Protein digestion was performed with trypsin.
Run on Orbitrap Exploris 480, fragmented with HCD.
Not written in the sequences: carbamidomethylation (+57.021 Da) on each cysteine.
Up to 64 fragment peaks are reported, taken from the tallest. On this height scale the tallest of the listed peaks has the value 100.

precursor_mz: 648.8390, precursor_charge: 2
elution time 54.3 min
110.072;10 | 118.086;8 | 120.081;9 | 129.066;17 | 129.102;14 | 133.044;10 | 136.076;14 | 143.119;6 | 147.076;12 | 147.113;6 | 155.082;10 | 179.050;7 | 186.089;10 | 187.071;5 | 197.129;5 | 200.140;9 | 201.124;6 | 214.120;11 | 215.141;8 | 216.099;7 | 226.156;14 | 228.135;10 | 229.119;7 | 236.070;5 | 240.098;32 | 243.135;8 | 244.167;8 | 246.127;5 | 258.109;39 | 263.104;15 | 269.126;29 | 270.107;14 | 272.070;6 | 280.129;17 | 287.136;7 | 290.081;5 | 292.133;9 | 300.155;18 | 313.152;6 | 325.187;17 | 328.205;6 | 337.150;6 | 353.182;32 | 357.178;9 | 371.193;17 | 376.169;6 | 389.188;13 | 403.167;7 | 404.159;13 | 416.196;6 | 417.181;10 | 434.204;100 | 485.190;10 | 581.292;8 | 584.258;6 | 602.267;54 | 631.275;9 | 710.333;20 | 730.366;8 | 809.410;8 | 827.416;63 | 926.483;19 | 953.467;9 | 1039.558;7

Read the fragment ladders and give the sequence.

The precursor is at m/z 648.8390, its charge is 2+, and its neutral mass is 1295.663 Da.

Series: y; read from: C-terminus; start: water plus a proton (19.018):
y1 118.086: +99.068 = V
y3 376.169: +258.083 = a gap consistent with E + E
y5 602.267: +226.098 = a mass that would fit E + P
y6 730.366: +128.099 = K
y7 827.416: +97.050 = P
y8 926.483: +99.067 = V
Step from the final y ion to the whole peptide (MH+): 370.19 = an open gap

b ladder as read from the N-terminus, with a proton (1.007) as the base:
b2 258.109: +257.102 = a mass that would fit A + W, or C(+57.02) + P, or E + Q
b3 371.193: +113.084 = L/I

Combined: (257.102 Da)LVPK(226.098 Da)(258.083 Da)V. These steps give only the mass of each gap. L is written for L/I.

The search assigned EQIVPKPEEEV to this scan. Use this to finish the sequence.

EQ weighs 257.101, for the gap of 257.102.
PE weighs 226.095, for the gap of 226.098.
EE weighs 258.085, for the gap of 258.083.
Calculated mass 1295.661 Da; observed 1295.663 Da.

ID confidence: 0.99
Fragment assignments:
* 118.086 = y1
* 229.119 = y2-H2O
* 240.098 = b2-H2O
* 258.109 = b2
* 353.182 = b3-H2O
* 371.193 = b3
* 376.169 = y3
* 485.190 = internal PEEE
* 581.292 = b10-H2O²⁺
* 584.258 = y5-H2O
* 602.267 = y5
* 710.333 = internal PKPEEE
* 730.366 = y6
* 809.410 = y7-H2O
* 827.416 = y7
* 926.483 = y8